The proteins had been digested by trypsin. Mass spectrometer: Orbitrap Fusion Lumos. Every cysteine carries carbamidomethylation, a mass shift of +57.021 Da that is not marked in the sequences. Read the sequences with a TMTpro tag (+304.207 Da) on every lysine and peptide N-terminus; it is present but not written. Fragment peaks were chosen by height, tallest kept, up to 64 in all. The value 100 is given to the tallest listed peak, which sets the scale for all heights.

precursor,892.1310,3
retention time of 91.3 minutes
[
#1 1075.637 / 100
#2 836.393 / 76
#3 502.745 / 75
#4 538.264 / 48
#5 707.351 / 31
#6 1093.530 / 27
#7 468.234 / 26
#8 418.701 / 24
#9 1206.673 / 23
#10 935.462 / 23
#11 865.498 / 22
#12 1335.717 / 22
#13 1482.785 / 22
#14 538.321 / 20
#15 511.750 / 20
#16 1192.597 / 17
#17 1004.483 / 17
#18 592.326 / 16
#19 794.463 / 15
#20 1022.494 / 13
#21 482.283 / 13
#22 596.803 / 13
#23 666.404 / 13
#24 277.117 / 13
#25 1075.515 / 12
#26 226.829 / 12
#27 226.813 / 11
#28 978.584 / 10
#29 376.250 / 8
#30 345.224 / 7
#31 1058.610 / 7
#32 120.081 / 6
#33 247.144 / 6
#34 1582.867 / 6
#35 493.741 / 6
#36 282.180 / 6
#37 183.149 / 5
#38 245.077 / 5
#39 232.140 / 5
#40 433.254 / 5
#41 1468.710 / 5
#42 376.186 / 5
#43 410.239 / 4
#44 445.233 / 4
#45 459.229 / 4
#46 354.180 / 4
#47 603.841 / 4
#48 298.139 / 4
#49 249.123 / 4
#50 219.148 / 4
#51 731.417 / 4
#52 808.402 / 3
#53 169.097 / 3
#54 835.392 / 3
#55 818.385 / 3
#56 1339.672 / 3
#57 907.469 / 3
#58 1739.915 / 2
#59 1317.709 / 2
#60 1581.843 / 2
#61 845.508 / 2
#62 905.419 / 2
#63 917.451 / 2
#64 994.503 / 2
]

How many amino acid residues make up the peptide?
It has 22 residues.

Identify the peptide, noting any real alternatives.
ASEDEVSAVFEMPLAQALHLGR (confidence 99%)

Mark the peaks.
- 120.08: F immonium
- 219.15: internal VF-CO
- 232.14: y2
- 245.08: internal ED
- 247.14: internal VF
- 249.12: internal FE-CO
- 277.12: internal FE
- 282.18: internal PLA
- 345.22: y3
- 376.19: internal VFE
- 376.25: b1
- 410.24: internal PLAQ
- 433.25: y8^2
- 482.28: y4
- 538.32: y10^2
- 592.33: b3
- 603.84: y11^2
- 666.40: y6
- 707.35: b4
- 794.46: y7
- 808.40: a5
- 818.39: b5-H2O
- 836.39: b5
- 865.50: y8
- 907.47: a6
- 917.45: b6-H2O
- 935.46: b6
- 978.58: y9
- 994.50: a7
- 1004.48: b7-H2O
- 1022.49: b7
- 1058.61: y10-NH3
- 1075.52: b8-H2O
- 1075.64: y10
- 1093.53: b8
- 1192.60: b9
- 1206.67: y11
- 1317.71: y12-H2O
- 1335.72: y12
- 1339.67: b10
- 1468.71: b11
- 1482.79: y13
- 1581.84: y14
- 1739.92: y16

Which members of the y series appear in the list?
y2, y3, y4, y6, y7, y8, y9, y10, y11, y12, y13, y14 and y16.

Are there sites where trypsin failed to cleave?
Count: 0.